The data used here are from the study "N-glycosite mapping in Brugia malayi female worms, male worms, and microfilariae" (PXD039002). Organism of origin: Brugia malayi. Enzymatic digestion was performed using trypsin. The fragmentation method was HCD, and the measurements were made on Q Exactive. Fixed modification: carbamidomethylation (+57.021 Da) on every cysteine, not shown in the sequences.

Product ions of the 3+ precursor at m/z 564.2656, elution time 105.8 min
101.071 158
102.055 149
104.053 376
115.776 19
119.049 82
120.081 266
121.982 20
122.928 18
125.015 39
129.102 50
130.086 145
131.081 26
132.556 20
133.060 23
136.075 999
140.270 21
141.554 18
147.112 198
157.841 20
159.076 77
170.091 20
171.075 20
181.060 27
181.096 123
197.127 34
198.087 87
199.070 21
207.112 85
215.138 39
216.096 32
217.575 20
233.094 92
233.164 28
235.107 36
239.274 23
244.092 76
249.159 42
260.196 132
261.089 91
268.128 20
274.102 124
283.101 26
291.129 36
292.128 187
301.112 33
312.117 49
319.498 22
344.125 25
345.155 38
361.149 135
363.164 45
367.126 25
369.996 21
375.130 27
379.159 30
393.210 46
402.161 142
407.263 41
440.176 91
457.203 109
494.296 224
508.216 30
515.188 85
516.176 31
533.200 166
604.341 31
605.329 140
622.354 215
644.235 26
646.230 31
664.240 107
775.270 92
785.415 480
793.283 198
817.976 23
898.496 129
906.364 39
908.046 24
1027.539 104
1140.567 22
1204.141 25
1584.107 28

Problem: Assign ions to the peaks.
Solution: 101.071 [imm Q] | 102.055 [imm E] | 104.053 [imm M] | 120.081 [imm F] | 129.102 [y1-H2O] | 130.086 [y1-NH3] | 131.081 [a2] | 136.075 [imm Y] | 147.112 [y1] | 159.076 [b2] | 198.087 [QS-H2O internal] | 207.112 [SF-CO internal] | 216.096 [QS internal] | 233.094 [ME-CO internal] | 235.107 [SF internal] | 244.092 [DQ internal] | 260.196 [y2] | 261.089 [ME internal] | 274.102 [b3] | 292.128 [YQ internal] | 301.112 [GDQ internal] | 345.155 [QSF-H2O internal] | 361.149 [YQS-H2O internal] | 363.164 [QSF internal] | 375.130 [DQM internal] | 379.159 [YQS internal] | 393.210 [y6++] | 402.161 [b4] | 407.263 [y3] | 494.296 [y4] | 515.188 [b5-H2O] | 516.176 [b5-NH3] | 533.200 [b5] | 604.341 [y5-H2O] | 605.329 [y5-NH3] | 622.354 [y5] | 646.230 [b6-H2O] | 664.240 [b6] | 775.270 [b7-H2O] | 785.415 [y6] | 793.283 [b7] | 898.496 [y7] | 906.364 [b8] | 1027.539 [y8] | 1140.567 [y9-H2O]

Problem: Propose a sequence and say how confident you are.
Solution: TGDQMMEIYQSFIK
Estimated probability: 0.99
Also possible: none

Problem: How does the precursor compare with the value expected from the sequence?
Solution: Referenced to the computed m/z of 564.2654, the error is +0.4 ppm.

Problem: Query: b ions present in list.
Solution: b2, b3, b4, b5, b6, b7 and b8.